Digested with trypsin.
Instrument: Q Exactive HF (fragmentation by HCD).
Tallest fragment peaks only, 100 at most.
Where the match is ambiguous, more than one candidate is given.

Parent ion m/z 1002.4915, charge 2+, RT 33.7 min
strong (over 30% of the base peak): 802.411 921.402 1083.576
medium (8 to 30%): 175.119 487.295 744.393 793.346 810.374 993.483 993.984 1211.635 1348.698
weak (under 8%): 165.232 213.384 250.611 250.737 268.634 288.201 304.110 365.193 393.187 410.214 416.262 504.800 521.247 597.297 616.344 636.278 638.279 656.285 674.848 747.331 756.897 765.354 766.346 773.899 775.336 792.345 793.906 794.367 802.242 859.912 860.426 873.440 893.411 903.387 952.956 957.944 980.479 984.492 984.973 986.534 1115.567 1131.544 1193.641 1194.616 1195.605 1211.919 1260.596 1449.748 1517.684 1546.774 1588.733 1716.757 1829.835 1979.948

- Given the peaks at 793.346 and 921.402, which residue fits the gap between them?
  The gap is 128.056, which matches glutamine (Q), residue mass 128.059.

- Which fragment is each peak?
  y1	175.119
y2	288.201
y3	416.262
y4	487.295
y5	616.344
y6	744.393
y7	873.440
y8	986.534
y9	1083.576
y10	1211.635
y11	1348.698
y11^2	674.848
y12	1449.748
y13	1546.774
y13^2	773.899
y14^2	802.411
y15^2	859.912
y17^2	952.956
b7	656.285
b8	793.346
b9	921.402
b11	1131.544
b12	1260.596
b14	1517.684
b15	1588.733
b16	1716.757
b17	1829.835
y10-H2O	1193.641
y10-NH3	1194.616
y14-NH3^2	793.906
b7-H2O	638.279
b8-H2O	775.336
b9-H2O	903.387
a8	765.354
a9	893.411
parent-H2O^2	993.483
parent-NH3^2	993.984
int(GPTH)	393.187

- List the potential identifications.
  {"VGEDGPTHQPIEQEAQIR": "confident"}

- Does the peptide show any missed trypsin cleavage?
  No.